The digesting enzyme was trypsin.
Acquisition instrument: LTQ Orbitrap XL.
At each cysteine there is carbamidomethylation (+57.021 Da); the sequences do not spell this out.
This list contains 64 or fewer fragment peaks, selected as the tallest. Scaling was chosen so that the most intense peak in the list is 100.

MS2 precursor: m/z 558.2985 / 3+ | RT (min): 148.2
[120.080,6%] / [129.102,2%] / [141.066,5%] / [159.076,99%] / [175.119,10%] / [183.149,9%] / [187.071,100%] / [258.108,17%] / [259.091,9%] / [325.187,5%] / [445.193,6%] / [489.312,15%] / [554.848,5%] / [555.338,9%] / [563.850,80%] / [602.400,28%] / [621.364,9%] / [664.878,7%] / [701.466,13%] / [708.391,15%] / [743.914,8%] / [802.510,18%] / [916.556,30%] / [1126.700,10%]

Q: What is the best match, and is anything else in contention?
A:
1. DAASSDPLNTVLSVKR 99%

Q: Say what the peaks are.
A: {"a2": 159.08, "y1": 175.12, "b2": 187.07, "b3": 258.11, "internal PLN": 325.19, "y4": 489.31, "y10-H2O²⁺": 554.85, "y10-NH3²⁺": 555.34, "y10²⁺": 563.85, "y5": 602.40, "y11²⁺": 621.36, "y12²⁺": 664.88, "y6": 701.47, "y13²⁺": 708.39, "y14²⁺": 743.91, "y7": 802.51, "y8": 916.56, "y10": 1126.70}

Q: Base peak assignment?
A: m/z 187.071 = b2; the first 2 residues (DA), charge 1+.

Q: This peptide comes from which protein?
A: Chaperone protein HscA homolog (hscA, Q88PK4), residues 72 to 87.